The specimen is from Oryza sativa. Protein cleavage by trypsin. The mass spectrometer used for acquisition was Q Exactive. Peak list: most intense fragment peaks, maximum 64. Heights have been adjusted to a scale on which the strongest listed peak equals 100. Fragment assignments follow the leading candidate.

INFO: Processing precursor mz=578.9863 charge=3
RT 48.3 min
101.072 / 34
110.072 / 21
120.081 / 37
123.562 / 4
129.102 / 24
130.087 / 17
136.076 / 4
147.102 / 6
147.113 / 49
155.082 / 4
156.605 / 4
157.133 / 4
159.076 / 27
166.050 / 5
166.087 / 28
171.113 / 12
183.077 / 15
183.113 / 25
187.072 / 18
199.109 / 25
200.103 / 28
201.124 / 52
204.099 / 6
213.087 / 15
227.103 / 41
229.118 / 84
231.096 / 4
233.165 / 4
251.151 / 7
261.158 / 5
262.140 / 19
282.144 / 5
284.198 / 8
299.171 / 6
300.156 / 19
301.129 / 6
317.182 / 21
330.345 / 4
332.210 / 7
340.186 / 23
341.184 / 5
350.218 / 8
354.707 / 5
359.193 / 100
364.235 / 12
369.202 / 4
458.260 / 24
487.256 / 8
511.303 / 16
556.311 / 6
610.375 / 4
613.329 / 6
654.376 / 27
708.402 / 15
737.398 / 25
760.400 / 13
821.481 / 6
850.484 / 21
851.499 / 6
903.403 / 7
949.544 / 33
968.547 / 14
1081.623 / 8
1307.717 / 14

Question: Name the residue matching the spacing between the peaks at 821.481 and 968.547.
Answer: The residue mass of phenylalanine (F) is 147.068, which matches the gap of 147.066.

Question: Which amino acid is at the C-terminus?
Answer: K (lysine).

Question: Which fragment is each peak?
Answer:
| m/z | ion |
|---|---|
| 147.11 | y1 |
| 262.14 | y2 |
| 359.19 | y3 |
| 458.26 | y4 |
| 708.40 | y6 |
| 354.71 | y6^2 |
| 821.48 | y7 |
| 968.55 | y8 |
| 1081.62 | y9 |
| 1307.72 | y11 |
| 654.38 | y11^2 |
| 229.12 | b2 |
| 300.16 | b3 |
| 737.40 | b13^2 |
| 129.10 | y1-H2O |
| 130.09 | y1-NH3 |
| 341.18 | y3-H2O |
| 282.14 | b3-H2O |
| 201.12 | a2 |
| 159.08 | DA-CO internal |
| 187.07 | DA internal |
| 199.11 | PE-CO internal |
| 200.10 | AQ internal |
| 213.09 | PD internal |
| 227.10 | PE internal |
| 233.17 | LF-CO internal |
| 251.15 | IH internal |
| 261.16 | LF internal |
| 340.19 | PEL internal |
| 350.22 | HIV internal |
| 364.24 | IHI internal |
| 487.26 | PELF internal |
| 511.30 | LFIH internal |
| 101.07 | immonium Q |
| 110.07 | immonium H |
| 120.08 | immonium F |

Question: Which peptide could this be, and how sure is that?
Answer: LDAQPELFIHIVPDK
Conf.: high